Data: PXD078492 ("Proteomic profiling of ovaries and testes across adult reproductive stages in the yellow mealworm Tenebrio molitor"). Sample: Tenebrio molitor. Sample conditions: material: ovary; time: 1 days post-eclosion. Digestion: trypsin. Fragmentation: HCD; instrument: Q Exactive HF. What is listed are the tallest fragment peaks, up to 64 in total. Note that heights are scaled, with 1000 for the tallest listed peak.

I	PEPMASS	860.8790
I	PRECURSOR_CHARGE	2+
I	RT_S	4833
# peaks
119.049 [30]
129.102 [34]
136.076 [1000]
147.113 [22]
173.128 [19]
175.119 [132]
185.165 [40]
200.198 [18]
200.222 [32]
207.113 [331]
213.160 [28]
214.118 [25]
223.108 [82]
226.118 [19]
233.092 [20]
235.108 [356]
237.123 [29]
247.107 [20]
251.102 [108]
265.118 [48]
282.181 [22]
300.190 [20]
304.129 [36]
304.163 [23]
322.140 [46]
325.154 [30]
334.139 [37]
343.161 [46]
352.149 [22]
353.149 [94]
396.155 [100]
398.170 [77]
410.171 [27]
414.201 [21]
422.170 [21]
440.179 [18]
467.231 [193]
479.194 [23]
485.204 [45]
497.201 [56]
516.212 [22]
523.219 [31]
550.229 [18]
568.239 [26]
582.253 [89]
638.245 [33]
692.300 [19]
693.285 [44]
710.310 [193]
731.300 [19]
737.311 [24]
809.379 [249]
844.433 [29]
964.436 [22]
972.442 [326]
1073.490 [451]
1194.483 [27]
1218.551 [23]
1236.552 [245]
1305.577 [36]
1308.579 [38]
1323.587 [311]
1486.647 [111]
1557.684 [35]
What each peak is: 136.08 is Imm-Y, 1073.49 is y8, 235.11 is b2, 207.11 is a2, 972.44 is y7, 1323.59 is y10, 809.38 is y6, 1236.55 is y9, 710.31 is y5, 175.12 is y1, 1486.65 is y11, 251.10 is internal-YS, 582.25 is y4, 223.11 is internal-YS-CO, 398.17 is b3, 265.12 is internal-YT, 343.16 is internal-VQD, 322.14 is internal-AYS, 485.20 is b4, 693.29 is y5-NH3, 334.14 is internal-SYT-H2O, 1305.58 is y10-H2O, 304.13 is internal-AYS-H2O, 1557.68 is y12, 237.12 is internal-YT-CO, 304.16 is y2, 1218.55 is y9-H2O, 352.15 is internal-SYT, 233.09 is internal-YS-H2O, 247.11 is internal-YT-H2O, 692.30 is y5-H2O, 731.30 is b6-H2O
Leading candidate: YAYSYTYVQDYER, 99%
PTMs: none; Elemental formula: C80H105N17O26; Theoretical neutral mass: 1719.7417 Da; Precursor error: +1.0 ppm; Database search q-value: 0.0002; Protein match: Uncharacterized protein (GEV33_014425, A0A8J6H507); Location: 1776-1788; Neutral mass: 1719.743 Da; Residues whose order the peaks leave open: D10-Y11